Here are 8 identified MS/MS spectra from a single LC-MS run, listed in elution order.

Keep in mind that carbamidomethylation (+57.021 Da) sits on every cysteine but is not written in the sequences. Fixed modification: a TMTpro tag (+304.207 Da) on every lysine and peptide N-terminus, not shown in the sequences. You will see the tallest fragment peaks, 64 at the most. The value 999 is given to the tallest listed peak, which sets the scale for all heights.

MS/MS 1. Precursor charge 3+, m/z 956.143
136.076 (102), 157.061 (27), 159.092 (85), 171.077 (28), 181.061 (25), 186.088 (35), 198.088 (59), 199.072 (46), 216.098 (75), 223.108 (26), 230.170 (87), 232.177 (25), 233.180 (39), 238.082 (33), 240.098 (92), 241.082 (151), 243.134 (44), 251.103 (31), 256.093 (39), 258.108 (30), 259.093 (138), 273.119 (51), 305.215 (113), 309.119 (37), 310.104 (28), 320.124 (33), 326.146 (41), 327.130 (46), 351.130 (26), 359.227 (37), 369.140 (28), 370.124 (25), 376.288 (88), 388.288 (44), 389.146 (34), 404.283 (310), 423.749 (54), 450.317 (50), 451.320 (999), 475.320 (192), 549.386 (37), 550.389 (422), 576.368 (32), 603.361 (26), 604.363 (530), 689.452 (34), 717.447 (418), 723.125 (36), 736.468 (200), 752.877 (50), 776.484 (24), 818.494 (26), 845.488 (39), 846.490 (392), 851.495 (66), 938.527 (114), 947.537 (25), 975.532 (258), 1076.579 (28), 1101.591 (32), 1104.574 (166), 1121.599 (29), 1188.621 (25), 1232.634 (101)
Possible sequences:
#1 VAELEEEQSQGSSSYSDWVK (0.99)
Calculated monoisotopic mass: 2865.4165 Da; Bond coverage: 15 of 19
Marked peaks:
136.076 102 imm Y
157.061 27 ?
159.092 85 imm W
171.077 28 ?
181.061 25 ?
186.088 35 internal-QG
198.088 59 internal-QS-H2O
199.072 46 ?
216.098 75 internal-QS
223.108 26 internal-SY-CO
230.170 87 ?
232.177 25 ?
233.180 39 ?
238.082 33 ?
240.098 92 internal-EQ-H2O
241.082 151 internal-EE-H2O
243.134 44 internal-EL
251.103 31 internal-SY
256.093 39 ?
258.108 30 internal-EQ
259.093 138 internal-EE
273.119 51 internal-SQG
305.215 113 cleaved tag
309.119 37 ?
310.104 28 ?
320.124 33 ?
326.146 41 ?
327.130 46 ?
351.130 26 ?
359.227 37 ?
369.140 28 ?
370.124 25 ?
376.288 88 a1
388.288 44 ?
389.146 34 internal-SDW
404.283 310 b1
423.749 54 ?
450.317 50 ?
451.320 999 y1
475.320 192 b2
549.386 37 ?
550.389 422 y2
576.368 32 a3
603.361 26 ?
604.363 530 b3
689.452 34 a4
717.447 418 b4
723.125 36 ?
736.468 200 y3
752.877 50 ?
776.484 24 ?
818.494 26 a5
845.488 39 ?
846.490 392 b5
851.495 66 y4
938.527 114 y5
947.537 25 a6
975.532 258 b6
1076.579 28 a7
1101.591 32 y6
1104.574 166 b7
1121.599 29 ?
1188.621 25 y7
1232.634 101 b8

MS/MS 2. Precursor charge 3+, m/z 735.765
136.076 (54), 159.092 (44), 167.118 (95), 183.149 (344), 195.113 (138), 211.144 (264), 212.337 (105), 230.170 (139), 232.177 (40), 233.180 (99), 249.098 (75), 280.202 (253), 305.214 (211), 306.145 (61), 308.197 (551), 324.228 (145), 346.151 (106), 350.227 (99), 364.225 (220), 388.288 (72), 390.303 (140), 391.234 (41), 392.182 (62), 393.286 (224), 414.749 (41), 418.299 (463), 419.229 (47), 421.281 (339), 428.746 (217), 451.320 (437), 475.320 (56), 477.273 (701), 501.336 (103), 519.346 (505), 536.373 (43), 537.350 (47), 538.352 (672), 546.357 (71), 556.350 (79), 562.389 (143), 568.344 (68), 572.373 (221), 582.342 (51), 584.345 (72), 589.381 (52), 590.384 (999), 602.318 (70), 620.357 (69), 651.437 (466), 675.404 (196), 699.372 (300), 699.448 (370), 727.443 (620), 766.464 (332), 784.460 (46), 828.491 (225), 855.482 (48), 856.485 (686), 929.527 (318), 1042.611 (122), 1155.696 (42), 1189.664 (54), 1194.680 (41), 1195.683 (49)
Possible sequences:
#1 LTAHEPPLLYDLSK (0.99)
Calculated monoisotopic mass: 2204.2702 Da; Bond coverage: 13 of 13; Taxon: Rattus norvegicus
Marked peaks:
136.076 54 imm Y
159.092 44 ?
167.118 95 internal-PP-CO
183.149 344 internal-PL-CO
195.113 138 internal-PP
211.144 264 internal-PL
212.337 105 ?
230.170 139 ?
232.177 40 ?
233.180 99 ?
249.098 75 ?
280.202 253 ?
305.214 211 cleaved tag
306.145 61 ?
308.197 551 internal-PPL
324.228 145 internal-PLL
346.151 106 ?
350.227 99 ?
364.225 220 b4²⁺
388.288 72 ?
390.303 140 a1
391.234 41 ?
392.182 62 internal-LYD
393.286 224 ?
414.749 41 ?
418.299 463 b1
419.229 47 ?
421.281 339 internal-PPLL
428.746 217 b5²⁺
451.320 437 y1
475.320 56 ?
477.273 701 b6²⁺
501.336 103 b2-H2O
519.346 505 b2
536.373 43 ?
537.350 47 ?
538.352 672 y2
546.357 71 ?
556.350 79 ?
562.389 143 a3
568.344 68 ?
572.373 221 b3-H2O
582.342 51 b8²⁺
584.345 72 internal-PPLLY
589.381 52 ?
590.384 999 b3
602.318 70 internal-PLLYD
620.357 69 ?
651.437 466 y3
675.404 196 y9²⁺
699.372 300 internal-PPLLYD
699.448 370 a4
727.443 620 b4
766.464 332 y4
784.460 46 ?
828.491 225 a5
855.482 48 ?
856.485 686 b5
929.527 318 y5
1042.611 122 y6
1155.696 42 y7
1189.664 54 ?
1194.680 41 ?
1195.683 49 ?

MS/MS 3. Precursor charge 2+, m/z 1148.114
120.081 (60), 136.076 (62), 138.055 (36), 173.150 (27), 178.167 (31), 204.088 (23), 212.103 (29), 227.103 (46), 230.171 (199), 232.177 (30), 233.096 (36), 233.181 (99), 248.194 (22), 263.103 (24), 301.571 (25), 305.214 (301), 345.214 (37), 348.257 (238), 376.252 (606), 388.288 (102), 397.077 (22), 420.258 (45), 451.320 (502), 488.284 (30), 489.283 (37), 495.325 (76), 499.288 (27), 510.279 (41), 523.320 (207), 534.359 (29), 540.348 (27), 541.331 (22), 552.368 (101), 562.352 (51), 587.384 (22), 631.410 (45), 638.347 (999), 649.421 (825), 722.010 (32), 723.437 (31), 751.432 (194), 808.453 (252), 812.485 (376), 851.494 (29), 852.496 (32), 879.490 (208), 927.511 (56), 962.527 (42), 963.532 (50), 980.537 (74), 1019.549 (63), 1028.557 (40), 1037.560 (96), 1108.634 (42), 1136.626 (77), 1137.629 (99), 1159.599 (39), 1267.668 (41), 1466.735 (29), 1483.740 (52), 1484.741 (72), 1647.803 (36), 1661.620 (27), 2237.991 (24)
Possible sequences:
#1 AFDLGATGVMTDYPTK (0.99)
Calculated monoisotopic mass: 2294.2114 Da; Bond coverage: 15 of 15; Taxon: Rattus norvegicus
Marked peaks:
120.081 60 imm F
136.076 62 imm Y
138.055 36 ?
173.150 27 ?
178.167 31 ?
204.088 23 ?
212.103 29 ?
227.103 46 ?
230.171 199 ?
232.177 30 ?
233.096 36 internal-MT
233.181 99 ?
248.194 22 ?
263.103 24 internal-FD
301.571 25 ?
305.214 301 cleaved tag
345.214 37 ?
348.257 238 a1
376.252 606 b1
388.288 102 ?
397.077 22 ?
420.258 45 ?
451.320 502 y1
488.284 30 ?
489.283 37 ?
495.325 76 a2
499.288 27 ?
510.279 41 ?
523.320 207 b2
534.359 29 y2-H2O
540.348 27 ?
541.331 22 ?
552.368 101 y2
562.352 51 ?
587.384 22 ?
631.410 45 y3-H2O
638.347 999 b3
649.421 825 y3
722.010 32 ?
723.437 31 a4
751.432 194 b4
808.453 252 b5
812.485 376 y4
851.494 29 a6
852.496 32 ?
879.490 208 b6
927.511 56 y5
962.527 42 b7-H2O
963.532 50 b7-H2O+i
980.537 74 b7
1019.549 63 b8-H2O
1028.557 40 y6
1037.560 96 b8
1108.634 42 a9
1136.626 77 b9
1137.629 99 b9+i
1159.599 39 y7
1267.668 41 b10
1466.735 29 ?
1483.740 52 b12
1484.741 72 b12+i
1647.803 36 ?
1661.620 27 ?
2237.991 24 ?

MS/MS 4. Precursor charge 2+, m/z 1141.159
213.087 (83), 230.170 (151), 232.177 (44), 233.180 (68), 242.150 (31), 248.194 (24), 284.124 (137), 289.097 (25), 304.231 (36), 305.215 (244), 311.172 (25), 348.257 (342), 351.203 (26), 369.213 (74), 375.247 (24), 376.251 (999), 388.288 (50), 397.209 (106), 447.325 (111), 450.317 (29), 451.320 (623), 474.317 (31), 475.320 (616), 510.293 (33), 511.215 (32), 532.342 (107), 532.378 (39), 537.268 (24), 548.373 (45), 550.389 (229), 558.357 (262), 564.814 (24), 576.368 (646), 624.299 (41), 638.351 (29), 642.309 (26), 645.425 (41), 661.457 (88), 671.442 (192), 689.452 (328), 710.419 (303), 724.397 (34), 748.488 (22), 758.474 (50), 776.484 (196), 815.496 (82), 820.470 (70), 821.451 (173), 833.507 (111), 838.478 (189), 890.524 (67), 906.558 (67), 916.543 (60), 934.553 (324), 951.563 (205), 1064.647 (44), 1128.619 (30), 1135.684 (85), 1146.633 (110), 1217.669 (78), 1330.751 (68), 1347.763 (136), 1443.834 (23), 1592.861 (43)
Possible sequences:
#1 AVTISGTPDAIIQCVK (0.99)
Calculated monoisotopic mass: 2280.3008 Da; Bond coverage: 14 of 15
Marked peaks:
213.087 83 internal-PD
230.170 151 ?
232.177 44 ?
233.180 68 ?
242.150 31 internal-IQ
248.194 24 ?
284.124 137 internal-PDA
289.097 25 internal-QC
304.231 36 ?
305.215 244 cleaved tag
311.172 25 ?
348.257 342 a1
351.203 26 ?
369.213 74 ?
375.247 24 ?
376.251 999 b1
388.288 50 ?
397.209 106 internal-PDAI
447.325 111 a2
450.317 29 ?
451.320 623 y1
474.317 31 ?
475.320 616 b2
510.293 33 internal-PDAII
511.215 32 ?
532.342 107 ?
532.378 39 y2-H2O
537.268 24 ?
548.373 45 a3
550.389 229 y2
558.357 262 b3-H2O
564.814 24 ?
576.368 646 b3
624.299 41 ?
638.351 29 internal-PDAIIQ
642.309 26 ?
645.425 41 ?
661.457 88 a4
671.442 192 b4-H2O
689.452 328 b4
710.419 303 y3
724.397 34 ?
748.488 22 a5
758.474 50 b5-H2O
776.484 196 b5
815.496 82 b6-H2O
820.470 70 y4-H2O
821.451 173 y4-NH3
833.507 111 b6
838.478 189 y4
890.524 67 ?
906.558 67 a7
916.543 60 b7-H2O
934.553 324 b7
951.563 205 y5
1064.647 44 y6
1128.619 30 b9-H2O
1135.684 85 y7
1146.633 110 b9
1217.669 78 b10
1330.751 68 b11
1347.763 136 y9
1443.834 23 b12
1592.861 43 y12

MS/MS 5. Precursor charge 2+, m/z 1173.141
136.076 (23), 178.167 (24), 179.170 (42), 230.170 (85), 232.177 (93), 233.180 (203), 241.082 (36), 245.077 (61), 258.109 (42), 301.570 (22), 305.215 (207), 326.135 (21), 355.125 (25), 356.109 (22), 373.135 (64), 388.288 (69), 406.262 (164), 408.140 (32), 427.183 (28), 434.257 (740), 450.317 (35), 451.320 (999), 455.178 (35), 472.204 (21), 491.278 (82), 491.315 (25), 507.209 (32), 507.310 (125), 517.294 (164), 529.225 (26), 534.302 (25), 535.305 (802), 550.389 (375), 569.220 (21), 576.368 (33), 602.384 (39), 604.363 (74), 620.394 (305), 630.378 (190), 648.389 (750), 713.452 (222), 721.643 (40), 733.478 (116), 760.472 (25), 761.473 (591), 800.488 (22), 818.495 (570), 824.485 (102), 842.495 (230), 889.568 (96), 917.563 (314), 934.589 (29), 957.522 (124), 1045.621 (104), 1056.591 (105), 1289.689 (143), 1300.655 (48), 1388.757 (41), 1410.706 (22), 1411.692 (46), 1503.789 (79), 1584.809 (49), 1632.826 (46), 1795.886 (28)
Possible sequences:
#1 ETLLGVQEDVDEYVK (0.99)
Calculated monoisotopic mass: 2344.2659 Da; Bond coverage: 13 of 14; Taxon: Rattus norvegicus
Marked peaks:
136.076 23 imm Y
178.167 24 ?
179.170 42 ?
230.170 85 ?
232.177 93 ?
233.180 203 ?
241.082 36 ?
245.077 61 internal-ED
258.109 42 internal-QE
301.570 22 ?
305.215 207 cleaved tag
326.135 21 ?
355.125 25 internal-QED-H2O
356.109 22 ?
373.135 64 internal-QED
388.288 69 ?
406.262 164 a1
408.140 32 internal-DEY
427.183 28 ?
434.257 740 b1
450.317 35 ?
451.320 999 y1
455.178 35 ?
472.204 21 internal-VQED
491.278 82 ?
491.315 25 ?
507.209 32 internal-VDEY
507.310 125 a2
517.294 164 b2-H2O
529.225 26 ?
534.302 25 ?
535.305 802 b2
550.389 375 y2
569.220 21 ?
576.368 33 ?
602.384 39 ?
604.363 74 ?
620.394 305 a3
630.378 190 b3-H2O
648.389 750 b3
713.452 222 y3
721.643 40 ?
733.478 116 a4
760.472 25 ?
761.473 591 b4
800.488 22 b5-H2O
818.495 570 b5
824.485 102 y4-H2O
842.495 230 y4
889.568 96 a6
917.563 314 b6
934.589 29 ?
957.522 124 y5
1045.621 104 b7
1056.591 105 y6
1289.689 143 b9
1300.655 48 y8
1388.757 41 b10
1410.706 22 y9-H2O
1411.692 46 y9-NH3
1503.789 79 b11
1584.809 49 y11
1632.826 46 b12
1795.886 28 b13

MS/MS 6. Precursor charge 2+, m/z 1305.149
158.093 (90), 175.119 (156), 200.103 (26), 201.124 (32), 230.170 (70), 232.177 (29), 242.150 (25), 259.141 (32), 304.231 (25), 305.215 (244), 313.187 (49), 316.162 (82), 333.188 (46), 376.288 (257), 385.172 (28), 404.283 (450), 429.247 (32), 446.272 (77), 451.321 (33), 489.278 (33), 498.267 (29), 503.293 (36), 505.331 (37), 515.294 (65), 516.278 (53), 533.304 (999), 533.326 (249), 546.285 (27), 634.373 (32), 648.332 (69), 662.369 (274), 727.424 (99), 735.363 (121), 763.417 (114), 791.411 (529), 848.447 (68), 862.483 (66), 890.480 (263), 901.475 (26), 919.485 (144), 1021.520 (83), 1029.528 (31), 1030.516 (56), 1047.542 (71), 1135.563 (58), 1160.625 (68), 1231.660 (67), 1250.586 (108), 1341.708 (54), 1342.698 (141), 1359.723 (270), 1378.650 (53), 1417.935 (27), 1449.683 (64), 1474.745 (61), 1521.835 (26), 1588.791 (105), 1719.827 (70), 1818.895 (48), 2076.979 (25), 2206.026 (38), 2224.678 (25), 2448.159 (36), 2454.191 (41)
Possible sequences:
#1 VEEEVMNDQALQALSDSLGTR (0.90)
Calculated monoisotopic mass: 2608.2975 Da; Bond coverage: 19 of 20; Taxon: Rattus norvegicus
Marked peaks:
158.093 90 y1-NH3
175.119 156 y1
200.103 26 internal-QA
201.124 32 internal-LS
230.170 70 ?
232.177 29 ?
242.150 25 internal-LQ
259.141 32 y2-NH3
304.231 25 ?
305.215 244 cleaved tag
313.187 49 internal-QAL
316.162 82 y3-NH3
333.188 46 y3
376.288 257 a1
385.172 28 ?
404.283 450 b1
429.247 32 y4-NH3
446.272 77 y4
451.321 33 ?
489.278 33 ?
498.267 29 ?
503.293 36 ?
505.331 37 a2
515.294 65 y5-H2O
516.278 53 y5-NH3
533.304 999 y5
533.326 249 b2
546.285 27 ?
634.373 32 a3
648.332 69 y6
662.369 274 b3
727.424 99 ?
735.363 121 y7
763.417 114 a4
791.411 529 b4
848.447 68 y8
862.483 66 a5
890.480 263 b5
901.475 26 y9-H2O
919.485 144 y9
1021.520 83 b6
1029.528 31 y10-H2O
1030.516 56 y10-NH3
1047.542 71 y10
1135.563 58 b7
1160.625 68 y11
1231.660 67 y12
1250.586 108 b8
1341.708 54 y13-H2O
1342.698 141 y13-NH3
1359.723 270 y13
1378.650 53 b9
1417.935 27 ?
1449.683 64 b10
1474.745 61 y14
1521.835 26 ?
1588.791 105 y15
1719.827 70 y16
1818.895 48 y17
2076.979 25 ?
2206.026 38 y20
2224.678 25 ?
2448.159 36 ?
2454.191 41 ?

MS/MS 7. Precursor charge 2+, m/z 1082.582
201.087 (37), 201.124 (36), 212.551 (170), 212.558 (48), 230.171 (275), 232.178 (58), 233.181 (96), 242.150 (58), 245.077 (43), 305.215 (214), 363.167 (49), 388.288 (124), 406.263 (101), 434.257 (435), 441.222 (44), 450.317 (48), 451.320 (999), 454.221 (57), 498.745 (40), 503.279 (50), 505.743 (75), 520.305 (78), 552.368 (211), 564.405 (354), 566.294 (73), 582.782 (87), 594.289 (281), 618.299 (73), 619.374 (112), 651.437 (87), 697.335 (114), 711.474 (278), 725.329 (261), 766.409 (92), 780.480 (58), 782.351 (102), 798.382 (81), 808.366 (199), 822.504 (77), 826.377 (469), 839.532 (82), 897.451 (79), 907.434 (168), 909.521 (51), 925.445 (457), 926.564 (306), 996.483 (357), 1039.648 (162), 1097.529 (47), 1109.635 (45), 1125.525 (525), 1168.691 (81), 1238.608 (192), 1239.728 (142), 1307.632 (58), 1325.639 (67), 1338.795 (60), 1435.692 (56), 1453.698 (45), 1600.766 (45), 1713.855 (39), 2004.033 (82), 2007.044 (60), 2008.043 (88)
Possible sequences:
#1 ECMTVAEISQFLK (0.99)
Calculated monoisotopic mass: 2163.1565 Da; Bond coverage: 12 of 12; Taxon: Rattus norvegicus
Marked peaks:
201.087 37 internal-AE
201.124 36 internal-TV
212.551 170 ?
212.558 48 ?
230.171 275 ?
232.178 58 ?
233.181 96 ?
242.150 58 ?
245.077 43 ?
305.215 214 cleaved tag
363.167 49 internal-SQF
388.288 124 ?
406.263 101 a1
434.257 435 b1
441.222 44 ?
450.317 48 ?
451.320 999 y1
454.221 57 ?
498.745 40 ?
503.279 50 ?
505.743 75 ?
520.305 78 ?
552.368 211 ?
564.405 354 y2
566.294 73 a2
582.782 87 ?
594.289 281 b2
618.299 73 ?
619.374 112 ?
651.437 87 ?
697.335 114 a3
711.474 278 y3
725.329 261 b3
766.409 92 ?
780.480 58 ?
782.351 102 ?
798.382 81 a4
808.366 199 b4-H2O
822.504 77 y4-NH3
826.377 469 b4
839.532 82 y4
897.451 79 a5
907.434 168 b5-H2O
909.521 51 ?
925.445 457 b5
926.564 306 y5
996.483 357 b6
1039.648 162 y6
1097.529 47 a7
1109.635 45 ?
1125.525 525 b7
1168.691 81 y7
1238.608 192 b8
1239.728 142 y8
1307.632 58 b9-H2O
1325.639 67 b9
1338.795 60 y9
1435.692 56 b10-H2O
1453.698 45 b10
1600.766 45 b11
1713.855 39 b12
2004.033 82 ?
2007.044 60 ?
2008.043 88 ?

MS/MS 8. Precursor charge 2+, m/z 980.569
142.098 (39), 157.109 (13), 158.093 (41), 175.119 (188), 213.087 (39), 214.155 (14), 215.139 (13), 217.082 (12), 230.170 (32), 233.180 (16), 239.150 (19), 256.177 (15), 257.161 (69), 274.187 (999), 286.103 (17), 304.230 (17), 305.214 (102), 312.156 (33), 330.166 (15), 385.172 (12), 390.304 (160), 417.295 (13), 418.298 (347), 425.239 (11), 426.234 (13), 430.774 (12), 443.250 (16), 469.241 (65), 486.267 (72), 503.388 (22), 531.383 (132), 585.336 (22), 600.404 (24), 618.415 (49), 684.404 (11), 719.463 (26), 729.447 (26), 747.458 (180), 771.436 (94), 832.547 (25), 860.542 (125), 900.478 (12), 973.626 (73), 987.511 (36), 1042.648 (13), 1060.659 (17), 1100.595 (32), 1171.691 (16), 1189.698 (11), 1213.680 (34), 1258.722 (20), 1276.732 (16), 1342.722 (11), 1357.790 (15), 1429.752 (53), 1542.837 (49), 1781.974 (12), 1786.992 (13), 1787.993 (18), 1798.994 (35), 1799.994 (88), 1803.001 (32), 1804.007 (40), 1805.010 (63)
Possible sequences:
#1 LISEILSESVVPDVR (0.99)
Calculated monoisotopic mass: 1959.1213 Da; Bond coverage: 13 of 14
Marked peaks:
142.098 39 ?
157.109 13 y1-H2O
158.093 41 y1-NH3
175.119 188 y1
213.087 39 internal-PD
214.155 14 ?
215.139 13 ?
217.082 12 internal-SE
230.170 32 ?
233.180 16 ?
239.150 19 ?
256.177 15 y2-H2O
257.161 69 y2-NH3
274.187 999 y2
286.103 17 ?
304.230 17 ?
305.214 102 cleaved tag
312.156 33 internal-VPD
330.166 15 internal-ISE
385.172 12 ?
390.304 160 a1
417.295 13 ?
418.298 347 b1
425.239 11 ?
426.234 13 ?
430.774 12 ?
443.250 16 internal-ISEI
469.241 65 y4-NH3
486.267 72 y4
503.388 22 a2
531.383 132 b2
585.336 22 y5
600.404 24 b3-H2O
618.415 49 b3
684.404 11 y6
719.463 26 a4
729.447 26 b4-H2O
747.458 180 b4
771.436 94 y7
832.547 25 a5
860.542 125 b5
900.478 12 y8
973.626 73 b6
987.511 36 y9
1042.648 13 b7-H2O
1060.659 17 b7
1100.595 32 y10
1171.691 16 b8-H2O
1189.698 11 b8
1213.680 34 y11
1258.722 20 b9-H2O
1276.732 16 b9
1342.722 11 y12
1357.790 15 b10-H2O
1429.752 53 y13
1542.837 49 y14
1781.974 12 ?
1786.992 13 ?
1787.993 18 ?
1798.994 35 ?
1799.994 88 ?
1803.001 32 ?
1804.007 40 ?
1805.010 63 ?

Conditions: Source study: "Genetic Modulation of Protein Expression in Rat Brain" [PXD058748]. The material is from Rattus norvegicus. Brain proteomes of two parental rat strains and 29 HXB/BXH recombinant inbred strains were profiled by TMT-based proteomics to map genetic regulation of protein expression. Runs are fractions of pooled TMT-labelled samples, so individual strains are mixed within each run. Recorded for this sample: material: whole brain. Protease: trypsin. Instrument = Orbitrap Fusion; fragmentation = HCD.